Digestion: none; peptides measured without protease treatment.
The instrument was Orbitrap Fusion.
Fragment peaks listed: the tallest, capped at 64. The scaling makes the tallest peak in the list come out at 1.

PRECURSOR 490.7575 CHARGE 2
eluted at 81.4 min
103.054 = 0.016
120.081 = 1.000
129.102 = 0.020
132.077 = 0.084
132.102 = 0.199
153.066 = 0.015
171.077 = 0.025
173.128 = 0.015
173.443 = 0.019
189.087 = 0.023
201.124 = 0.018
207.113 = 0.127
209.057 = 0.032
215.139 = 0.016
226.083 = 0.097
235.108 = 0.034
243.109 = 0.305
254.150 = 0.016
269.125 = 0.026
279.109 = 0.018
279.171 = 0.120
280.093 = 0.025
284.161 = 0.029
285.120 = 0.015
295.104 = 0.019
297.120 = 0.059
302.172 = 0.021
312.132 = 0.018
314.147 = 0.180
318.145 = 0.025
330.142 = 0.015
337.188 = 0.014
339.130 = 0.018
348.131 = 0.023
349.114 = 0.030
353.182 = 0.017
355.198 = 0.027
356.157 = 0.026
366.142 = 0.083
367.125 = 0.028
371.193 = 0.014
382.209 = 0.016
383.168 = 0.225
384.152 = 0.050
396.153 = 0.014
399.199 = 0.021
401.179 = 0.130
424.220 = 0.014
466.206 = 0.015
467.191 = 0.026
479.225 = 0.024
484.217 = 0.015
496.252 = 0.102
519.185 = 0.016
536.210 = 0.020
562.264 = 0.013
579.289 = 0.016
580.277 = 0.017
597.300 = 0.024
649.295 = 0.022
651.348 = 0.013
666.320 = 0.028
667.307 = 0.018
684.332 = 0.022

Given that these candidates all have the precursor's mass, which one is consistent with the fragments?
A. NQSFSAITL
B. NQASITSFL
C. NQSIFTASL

Candidate B. In terms of matched b and y ions, the counts are 3 for A, 5 for B and 3 for C.

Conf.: 99%
What each peak is: 132.102 = y1 | 279.171 = y2 | 243.109 = b2 | 314.147 = b3 | 401.179 = b4 | 226.083 = b2-NH3 | 297.120 = b3-NH3 | 383.168 = b4-H2O | 384.152 = b4-NH3 | 496.252 = b5-H2O | 597.300 = b6-H2O | 684.332 = b7-H2O | 171.077 = int(TS-H2O) | 173.128 = int(SI-CO) | 189.087 = int(TS) | 201.124 = int(SI) | 207.113 = int(SF-CO) | 215.139 = int(IT) | 235.108 = int(SF) | 284.161 = int(SIT-H2O) | 302.172 = int(SIT) | 120.081 = imm F